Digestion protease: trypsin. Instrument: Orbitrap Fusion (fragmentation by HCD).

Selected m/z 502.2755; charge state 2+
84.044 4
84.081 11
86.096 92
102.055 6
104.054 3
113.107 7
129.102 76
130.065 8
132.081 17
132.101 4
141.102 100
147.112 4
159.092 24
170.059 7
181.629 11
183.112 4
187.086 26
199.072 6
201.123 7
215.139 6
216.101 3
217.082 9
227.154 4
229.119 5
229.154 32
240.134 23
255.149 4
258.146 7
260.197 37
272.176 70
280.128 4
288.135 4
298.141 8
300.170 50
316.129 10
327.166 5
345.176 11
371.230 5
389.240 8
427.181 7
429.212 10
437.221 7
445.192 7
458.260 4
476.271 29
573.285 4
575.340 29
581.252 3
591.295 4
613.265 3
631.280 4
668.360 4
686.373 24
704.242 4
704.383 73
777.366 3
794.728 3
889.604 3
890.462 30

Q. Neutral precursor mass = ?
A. 1002.536 Da = 2 × (m/z − 1.00728).

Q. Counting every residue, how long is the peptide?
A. A total of 8 residues.

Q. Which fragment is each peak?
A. 132.101 = y1 +L, 260.197 = y2 +K, 389.240 = y3 +E, 476.271 = y4 +S, 575.340 = y5 +V, 704.383 = y6 +E, 890.462 = y7 +W, 300.170 = b2 +LW, 429.212 = b3 +E, 371.230 = y3-H2O, 458.260 = y4-H2O, 686.373 = y6-H2O, 437.221 = y7-NH3 2+, 272.176 = a2, 199.072 = int(SE-H2O), 201.123 = int(EV-CO), 217.082 = int(SE), 229.119 = int(EV), 240.134 = int(EK-H2O), 258.146 = int(EK), 288.135 = int(WE-CO), 316.129 = int(WE), 327.166 = int(SEK-H2O), 345.176 = int(SEK), 445.192 = int(EVSE), 84.044 = imm E-H2O, 84.081 = imm K-NH3, 86.096 = imm L/I, 102.055 = imm E, 159.092 = imm W

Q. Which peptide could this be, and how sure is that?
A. LWEVSEKL (confidence 99%)

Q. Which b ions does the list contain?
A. b2 and b3.